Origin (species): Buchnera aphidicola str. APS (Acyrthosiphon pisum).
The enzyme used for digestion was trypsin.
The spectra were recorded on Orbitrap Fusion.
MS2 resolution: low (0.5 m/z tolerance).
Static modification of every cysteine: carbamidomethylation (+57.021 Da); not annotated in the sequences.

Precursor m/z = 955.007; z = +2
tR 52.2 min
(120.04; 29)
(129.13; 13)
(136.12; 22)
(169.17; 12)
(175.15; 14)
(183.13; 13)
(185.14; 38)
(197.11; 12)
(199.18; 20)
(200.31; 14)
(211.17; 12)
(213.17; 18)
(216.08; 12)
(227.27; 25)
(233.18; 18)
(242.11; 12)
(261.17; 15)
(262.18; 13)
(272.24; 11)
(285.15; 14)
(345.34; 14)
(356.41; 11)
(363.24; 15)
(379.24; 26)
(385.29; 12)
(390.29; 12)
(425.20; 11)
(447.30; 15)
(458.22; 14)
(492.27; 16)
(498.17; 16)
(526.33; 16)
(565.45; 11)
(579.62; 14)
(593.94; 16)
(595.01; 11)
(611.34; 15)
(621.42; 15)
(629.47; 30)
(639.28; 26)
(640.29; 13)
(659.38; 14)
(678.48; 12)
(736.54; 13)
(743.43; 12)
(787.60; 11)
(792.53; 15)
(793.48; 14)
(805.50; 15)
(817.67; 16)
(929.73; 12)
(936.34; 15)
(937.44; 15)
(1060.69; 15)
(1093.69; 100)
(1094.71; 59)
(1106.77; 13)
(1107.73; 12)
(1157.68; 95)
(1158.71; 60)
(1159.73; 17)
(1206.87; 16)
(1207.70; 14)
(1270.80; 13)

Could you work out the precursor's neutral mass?
1907.999 Da, from (m/z − 1.00728) × 2.

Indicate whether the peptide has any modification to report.
Yes: oxidation on M13.

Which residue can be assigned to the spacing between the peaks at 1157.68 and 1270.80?
Gap: 113.12 | Match: leucine or isoleucine (L/I) | Residue mass: 113.08

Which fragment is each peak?
175.15 [y1], 272.24 [y2], 385.29 [y3], 629.47 [y5], 1060.69 [y9], 1157.68 [y10], 579.62 [y10 2+], 1270.80 [y11], 261.17 [b2], 639.28 [b5], 458.22 [b4-H2O], 621.42 [b5-H2O], 233.18 [a2], 611.34 [a5 or y5-H2O], 120.04 [imm F], 136.12 [imm Y], 640.29 [b5 isotope], 1158.71 [y10 isotope]

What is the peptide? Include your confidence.
IFTNYLPGFNIPM[Oxidation]LPR
Chance of being right: 99%
Competing matches: none close

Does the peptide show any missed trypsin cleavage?
Zero.

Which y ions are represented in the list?
y1, y2, y3, y5, y9, y10 and y11.

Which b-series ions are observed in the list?
b2 and b5.